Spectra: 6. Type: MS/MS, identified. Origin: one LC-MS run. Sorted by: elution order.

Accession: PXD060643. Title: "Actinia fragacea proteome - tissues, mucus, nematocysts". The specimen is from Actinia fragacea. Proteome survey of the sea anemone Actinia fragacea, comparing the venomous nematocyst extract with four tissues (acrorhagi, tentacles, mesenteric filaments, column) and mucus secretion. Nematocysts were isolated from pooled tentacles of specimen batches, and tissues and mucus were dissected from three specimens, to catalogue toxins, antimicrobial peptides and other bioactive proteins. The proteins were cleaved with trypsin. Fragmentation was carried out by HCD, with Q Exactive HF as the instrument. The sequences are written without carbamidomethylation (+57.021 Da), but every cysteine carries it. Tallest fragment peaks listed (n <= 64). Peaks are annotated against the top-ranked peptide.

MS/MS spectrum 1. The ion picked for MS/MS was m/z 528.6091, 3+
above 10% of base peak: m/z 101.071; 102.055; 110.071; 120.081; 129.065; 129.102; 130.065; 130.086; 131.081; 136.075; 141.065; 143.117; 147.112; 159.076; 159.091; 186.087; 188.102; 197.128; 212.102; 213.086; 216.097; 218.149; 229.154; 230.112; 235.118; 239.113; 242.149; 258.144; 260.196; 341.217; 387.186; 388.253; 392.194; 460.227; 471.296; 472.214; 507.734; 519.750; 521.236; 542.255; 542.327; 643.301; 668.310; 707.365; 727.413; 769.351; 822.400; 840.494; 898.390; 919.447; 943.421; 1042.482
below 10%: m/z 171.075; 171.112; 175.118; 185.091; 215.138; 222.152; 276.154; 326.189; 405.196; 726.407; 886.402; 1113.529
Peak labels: 147.112 y1+, 276.154 y2+, 405.196 y3+, 542.255 y4+, 643.301 y5+, 886.402 y7+, 943.421 y8+, 472.214 y8++, 1042.482 y9+, 1113.529 y10+, 542.327 b5+, 129.102 y1-H2O+, 130.086 y1-NH3+, 258.144 y2-H2O+, 387.186 y3-H2O+, 341.217 int(IAVG), 101.071 imm Q, 102.055 imm E, 110.071 imm H, 159.091 imm W
Top hit: KTQIAVGGWTHEEK
Conf.: secure
Explained intensity: 48%
Bond coverage: 9 of 13
Protein match: Acidic mammalian chitinase-like (LOC116305530, A0A6P8IZG9)
Order not shown by the fragments: K1-I4, G8-W9

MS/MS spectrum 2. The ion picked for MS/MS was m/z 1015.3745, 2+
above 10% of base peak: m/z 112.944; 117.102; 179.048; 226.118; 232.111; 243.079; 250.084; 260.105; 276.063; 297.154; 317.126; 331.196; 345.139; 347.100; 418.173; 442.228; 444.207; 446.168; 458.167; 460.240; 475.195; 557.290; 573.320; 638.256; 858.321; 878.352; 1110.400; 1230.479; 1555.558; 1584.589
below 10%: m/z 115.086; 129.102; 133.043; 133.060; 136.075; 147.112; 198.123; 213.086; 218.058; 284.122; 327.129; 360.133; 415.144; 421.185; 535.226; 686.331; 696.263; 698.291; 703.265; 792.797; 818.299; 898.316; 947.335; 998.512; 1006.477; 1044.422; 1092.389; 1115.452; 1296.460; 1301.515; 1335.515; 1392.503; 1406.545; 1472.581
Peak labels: 179.048 y1+, 250.084 y2+, 475.195 y4+, 638.256 y5+, 1584.589 y13+, 792.797 y13++, 260.105 b2+, 317.126 b3+, 446.168 b4+, 1392.503 b12+, 1555.558 b13+, 360.133 y3-H2O+, 458.167 y4-NH3+, 818.299 b14-NH3++, 232.111 a2+, 418.173 a4+, 284.122 int(GEP), 297.154 int(PQA), 347.100 int(CGE), 415.144 int(PDSD), 703.265 int(PDSDCK), 133.043 imm C(cam), 136.075 imm Y
Top hit: VCGEPDSDCKDEYPQAC
Conf.: probable
Explained intensity: 45%
Bond coverage: 7 of 16
Protein match: Metalloendopeptidase (LOC116290089, A0A6P8HBG8)
Order not shown by the fragments: V1-C2, P5-E12, P14-Q15

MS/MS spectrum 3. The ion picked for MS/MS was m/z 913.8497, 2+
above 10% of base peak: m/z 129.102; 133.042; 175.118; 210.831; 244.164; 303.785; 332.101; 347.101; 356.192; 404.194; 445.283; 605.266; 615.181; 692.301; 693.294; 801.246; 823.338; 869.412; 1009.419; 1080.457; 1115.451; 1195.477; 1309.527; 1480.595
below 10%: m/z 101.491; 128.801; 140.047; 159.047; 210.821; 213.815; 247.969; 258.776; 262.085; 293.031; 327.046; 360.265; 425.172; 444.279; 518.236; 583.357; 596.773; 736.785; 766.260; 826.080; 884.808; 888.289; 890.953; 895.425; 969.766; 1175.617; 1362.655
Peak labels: 244.164 y2+, 404.194 y3+, 518.236 y4+, 605.266 y5+, 692.301 y6+, 823.338 y7+, 1009.419 y8+, 1080.457 y9+, 1195.477 y10+, 1309.527 y11+, 1480.595 y13+, 347.101 b3+, 129.102 y1-H2O+, 615.181 b6-NH3+, 801.246 b8-NH3+, 332.101 int(CGN), 133.042 imm C(cam)
Top hit: GECGNNN[+0.9840]AWMSSNCPK
Conf.: probable
Explained intensity: 63%
Bond coverage: 11 of 15
Protein match: Metalloendopeptidase (LOC116290089, A0A6P8HBG8)
Order not shown by the fragments: G1-C3, G4-N5, P15-K16

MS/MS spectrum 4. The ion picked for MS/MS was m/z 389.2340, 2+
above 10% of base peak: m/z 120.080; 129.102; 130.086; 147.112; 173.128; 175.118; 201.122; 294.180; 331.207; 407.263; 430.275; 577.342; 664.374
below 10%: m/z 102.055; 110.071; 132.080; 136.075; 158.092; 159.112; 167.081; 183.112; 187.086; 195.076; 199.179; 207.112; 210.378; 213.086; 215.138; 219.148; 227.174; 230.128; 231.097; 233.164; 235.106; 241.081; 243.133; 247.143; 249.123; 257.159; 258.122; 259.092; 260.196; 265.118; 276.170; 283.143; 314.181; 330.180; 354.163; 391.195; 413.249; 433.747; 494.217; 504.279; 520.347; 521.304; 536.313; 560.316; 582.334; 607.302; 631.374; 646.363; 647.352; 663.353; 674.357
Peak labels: 175.118 y1+, 331.207 y3+, 430.275 y4+, 577.342 y5+, 664.374 y6+, 201.122 b2+, 504.279 b5+, 158.092 y1-NH3+, 257.159 y2-NH3+, 314.181 y3-NH3+, 413.249 y4-NH3+, 560.316 y5-NH3+, 646.363 y6-H2O+, 647.352 y6-NH3+, 183.112 b2-H2O+, 330.180 b3-H2O+, 173.128 a2+, 207.112 int(SF-CO), 219.148 int(FV-CO), 235.106 int(SF), 247.143 int(FV), 391.195 int(SFVG), 120.080 imm F
Top hit: ISFVGVR
Conf.: secure
Explained intensity: 58%
Bond coverage: 6 of 6
Protein match: Metalloendopeptidase (LOC116293897, A0A6P8HLH9)
Order not shown by the fragments: none

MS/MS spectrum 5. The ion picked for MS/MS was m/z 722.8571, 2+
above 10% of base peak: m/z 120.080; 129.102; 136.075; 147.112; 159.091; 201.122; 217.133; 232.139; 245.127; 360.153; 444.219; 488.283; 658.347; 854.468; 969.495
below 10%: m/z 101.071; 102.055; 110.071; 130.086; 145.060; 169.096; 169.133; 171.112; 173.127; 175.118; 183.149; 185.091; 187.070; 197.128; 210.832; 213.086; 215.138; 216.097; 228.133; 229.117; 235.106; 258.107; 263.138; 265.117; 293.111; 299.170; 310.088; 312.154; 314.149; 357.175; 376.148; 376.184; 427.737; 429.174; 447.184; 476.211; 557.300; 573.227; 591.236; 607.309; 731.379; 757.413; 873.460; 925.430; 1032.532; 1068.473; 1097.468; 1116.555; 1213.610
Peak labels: 175.118 y1+, 232.139 y2+, 444.219 y4+, 557.300 y5+, 658.347 y6+, 757.413 y7+, 854.468 y8+, 427.737 y8++, 969.495 y9+, 1116.555 y10+, 1213.610 y11+, 607.309 y11++, 145.060 b2+, 476.211 b5+, 591.236 b6+, 573.227 b6-H2O+, 169.133 int(PV-CO), 173.127 int(VT-CO), 185.091 int(SP), 197.128 int(PV), 201.122 int(VT), 213.086 int(DP), 215.138 int(TL), 217.133 int(PF-CO), 245.127 int(PF), 312.154 int(DPV), 360.153 int(PFD), 447.184 int(SPFD), 120.080 imm F
Top hit: SGSPFDPVTLPDGR
Conf.: secure
Explained intensity: 60%
Bond coverage: 11 of 13
Protein match: Malic enzyme (LOC116304475, A0A6P8ISW7)
Order not shown by the fragments: S1-G2, P11-D12

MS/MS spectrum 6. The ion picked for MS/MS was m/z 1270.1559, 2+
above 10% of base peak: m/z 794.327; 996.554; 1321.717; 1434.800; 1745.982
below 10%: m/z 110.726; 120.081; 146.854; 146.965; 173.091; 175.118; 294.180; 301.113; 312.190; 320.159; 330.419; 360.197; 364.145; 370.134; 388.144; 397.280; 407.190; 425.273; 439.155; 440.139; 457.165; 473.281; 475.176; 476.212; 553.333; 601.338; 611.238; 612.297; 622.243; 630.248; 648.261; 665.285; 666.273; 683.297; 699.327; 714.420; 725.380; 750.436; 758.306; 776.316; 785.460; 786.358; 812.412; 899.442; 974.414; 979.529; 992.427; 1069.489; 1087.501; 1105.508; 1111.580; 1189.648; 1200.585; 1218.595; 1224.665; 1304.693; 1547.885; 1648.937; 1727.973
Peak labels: 175.118 y1+, 360.197 y3+, 473.281 y4+, 601.338 y5+, 714.420 y6+, 785.460 y7+, 996.554 y9+, 1111.580 y10+, 1224.665 y11+, 1321.717 y12+, 1434.800 y13+, 1547.885 y14+, 1648.937 y15+, 1745.982 y16+, 173.091 b2+, 320.159 b3+, 407.190 b4+, 666.273 b7+, 794.327 b8+, 992.427 b10+, 1105.508 b11+, 1218.595 b12+, 979.529 y9-NH3+, 1304.693 y12-NH3+, 1727.973 y16-H2O+, 476.212 b5-H2O+, 648.261 b7-H2O+, 776.316 b8-H2O+, 974.414 b10-H2O+, 1087.501 b11-H2O+, 1200.585 b12-H2O+, 294.180 int(PTI-H2O), 301.113 int(N[+0.9840]GQ), 312.190 int(PTI), 388.144 int(SN[+0.9840]GQ), 425.273 int(PTII), 120.081 imm F
Top hit: TAFSSN[+0.9840]GQPTIIPLDPNAIQLGQR
Conf.: probable
Could also be: TAFSSNGQ[+0.9840]PTIIPLDPNAIQLGQR (outside chance)
Localization is not certain.
Explained intensity: 85%
Bond coverage: 18 of 23
Protein match: Metalloendopeptidase (LOC116293897, A0A6P8HLH9)
Order not shown by the fragments: T1-A2, S5-G7, P16-N17, G22-Q23